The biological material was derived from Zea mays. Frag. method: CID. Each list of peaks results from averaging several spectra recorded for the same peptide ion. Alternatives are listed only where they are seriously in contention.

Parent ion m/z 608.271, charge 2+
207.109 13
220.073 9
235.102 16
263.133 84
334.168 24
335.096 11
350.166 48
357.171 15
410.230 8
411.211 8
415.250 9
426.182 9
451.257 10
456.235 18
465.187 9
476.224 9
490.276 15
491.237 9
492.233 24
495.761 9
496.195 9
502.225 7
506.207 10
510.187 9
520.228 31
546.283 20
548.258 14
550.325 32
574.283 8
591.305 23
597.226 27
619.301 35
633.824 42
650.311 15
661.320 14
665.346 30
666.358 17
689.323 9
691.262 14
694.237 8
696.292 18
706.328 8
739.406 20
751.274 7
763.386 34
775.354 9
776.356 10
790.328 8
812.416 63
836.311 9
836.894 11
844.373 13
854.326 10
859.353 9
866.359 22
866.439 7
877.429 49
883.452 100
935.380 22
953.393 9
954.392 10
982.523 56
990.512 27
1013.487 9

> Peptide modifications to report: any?
Yes, list carbamidomethylation on C8.

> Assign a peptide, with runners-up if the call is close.
* AGLDYVSC[Carbamidomethyl]SPF	0.99

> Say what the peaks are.
263.133: y2
335.096: int. SC[Carbamidomethyl]S
350.166: y3
357.171: b4
465.187: int. DYVS
491.237: int. LDYV
492.233: a5
502.225: b5-H2O
510.187: y4
520.228: b5
591.305: a6
597.226: y5
619.301: b6
696.292: y6
706.328: b7
859.353: y7
866.359: b8
935.380: b9-H2O
953.393: b9
954.392: b9 M+1

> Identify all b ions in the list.
b4, b5, b6, b7, b8 and b9.

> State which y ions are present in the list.
y2, y3, y4, y5, y6 and y7.

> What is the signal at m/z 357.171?
Ion b4 is the peak at m/z 357.171: the first 4 residues (AGLD), charge 1+.